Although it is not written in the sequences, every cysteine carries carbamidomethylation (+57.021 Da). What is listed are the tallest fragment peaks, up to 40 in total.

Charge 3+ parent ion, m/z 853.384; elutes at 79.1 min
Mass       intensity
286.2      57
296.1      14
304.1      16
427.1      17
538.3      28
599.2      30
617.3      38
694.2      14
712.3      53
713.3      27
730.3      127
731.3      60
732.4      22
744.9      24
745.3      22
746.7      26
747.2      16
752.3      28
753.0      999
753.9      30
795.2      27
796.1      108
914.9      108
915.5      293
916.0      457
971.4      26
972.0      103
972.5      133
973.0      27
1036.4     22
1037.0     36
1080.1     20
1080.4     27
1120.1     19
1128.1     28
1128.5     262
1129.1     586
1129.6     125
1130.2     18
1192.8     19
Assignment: SSEPSELPSGVIVHNDDMATGMER
Conf.: fairly high, 90%
Next best: none found
Elemental formula: C104H168N30O41S2
Intensity explained: 12%
Cleavages seen: 4 of 23
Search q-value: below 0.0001
Protein: Uncharacterized protein (AB1Y20_018303, A0AB34JRV2)
Protein positions: 29-52
Neutral mass: 2557.130 Da
Order taken from the database: S1-E6, P8-V11, I12-D17, M18-R24
Fragment ions:
* 599.2 = b6-H2O
* 617.3 = b6
* 712.3 = b7-H2O
* 713.3 = b7-H2O isotope
* 730.3 = b7
* 731.3 = b7 isotope
* 744.9 = y13++
* 795.2 = y7
* 914.9 = y17++

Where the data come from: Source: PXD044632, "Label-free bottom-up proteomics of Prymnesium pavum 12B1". The analysed material came from Prymnesium parvum. Sample details: strain: 12B1; material: lyophilized cell pellet; extract: tryptic peptides (urea/SDS lysate). The protein sample was treated with trypsin for digestion. Spectra were acquired by CID fragmentation; the instrument was Orbitrap Fusion. Low-resolution MS/MS; allow 0.5 m/z on fragment masses.